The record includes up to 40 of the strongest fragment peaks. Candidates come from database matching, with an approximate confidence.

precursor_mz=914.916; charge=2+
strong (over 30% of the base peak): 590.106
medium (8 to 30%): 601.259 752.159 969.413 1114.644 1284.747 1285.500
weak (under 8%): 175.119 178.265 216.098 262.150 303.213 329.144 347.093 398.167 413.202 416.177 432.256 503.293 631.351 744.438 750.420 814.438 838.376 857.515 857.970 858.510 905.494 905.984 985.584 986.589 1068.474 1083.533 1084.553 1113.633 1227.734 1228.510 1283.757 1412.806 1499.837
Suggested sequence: ITESIGC[+57.0215]VMTGMTADSR, 90%
Modifications: carbamidomethylation on C7
Elemental formula: C72H125N21O28S3
Matched intensity: 10%
Cleavages seen: 6 of 16
Stretches of unproven order: I1-G6, T10-D15
Ions assigned: 175.119 -> y1, 262.150 -> y2, 838.376 -> y8, 969.413 -> y9, 1068.474 -> y10, 1228.510 -> y11, 413.202 -> b4-H2O

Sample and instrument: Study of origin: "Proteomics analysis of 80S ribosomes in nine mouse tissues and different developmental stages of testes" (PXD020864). Sample organism: Mus musculus. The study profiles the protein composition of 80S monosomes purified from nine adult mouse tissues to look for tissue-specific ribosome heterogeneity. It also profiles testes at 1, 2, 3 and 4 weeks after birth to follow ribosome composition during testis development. Conditions of this sample: material: brain; time: adult; extract: 80S ribosome (monosome) proteins. Digested with trypsin. Instrument = Orbitrap Fusion Lumos; fragmentation = HCD.